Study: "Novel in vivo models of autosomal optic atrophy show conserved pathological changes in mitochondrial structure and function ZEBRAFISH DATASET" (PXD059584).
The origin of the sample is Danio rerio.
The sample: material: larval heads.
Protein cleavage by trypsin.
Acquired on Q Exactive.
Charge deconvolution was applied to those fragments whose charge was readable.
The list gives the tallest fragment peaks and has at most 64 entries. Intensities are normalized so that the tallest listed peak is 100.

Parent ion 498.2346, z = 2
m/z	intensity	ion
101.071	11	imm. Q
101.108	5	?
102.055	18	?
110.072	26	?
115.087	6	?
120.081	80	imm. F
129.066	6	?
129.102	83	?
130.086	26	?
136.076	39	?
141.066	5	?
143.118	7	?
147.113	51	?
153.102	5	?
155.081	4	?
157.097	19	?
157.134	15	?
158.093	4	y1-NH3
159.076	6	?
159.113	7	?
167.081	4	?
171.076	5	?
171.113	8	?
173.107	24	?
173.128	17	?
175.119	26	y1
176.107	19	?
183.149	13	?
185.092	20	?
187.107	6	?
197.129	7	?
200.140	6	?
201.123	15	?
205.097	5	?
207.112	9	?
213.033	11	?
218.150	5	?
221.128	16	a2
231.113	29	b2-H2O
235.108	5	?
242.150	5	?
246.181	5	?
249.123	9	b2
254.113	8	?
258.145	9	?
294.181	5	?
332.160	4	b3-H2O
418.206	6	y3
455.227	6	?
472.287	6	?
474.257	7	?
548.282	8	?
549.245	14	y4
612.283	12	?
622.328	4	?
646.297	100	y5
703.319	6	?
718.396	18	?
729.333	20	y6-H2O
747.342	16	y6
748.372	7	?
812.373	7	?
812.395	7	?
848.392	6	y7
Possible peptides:
  FTTPMQDR (99%)
Modifications: none | Molecular formula: C42H66N12O14S | Monoisotopic mass: 994.4542 Da | Error: +0.4 ppm | Intensity explained: 35% | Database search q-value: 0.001 | From protein: Myosin-binding protein H (mybphb, A6H8Q3) | Protein's organism: Danio rerio | Observed mass: 994.455 Da | Order not fixed by the main ion series: Q6-D7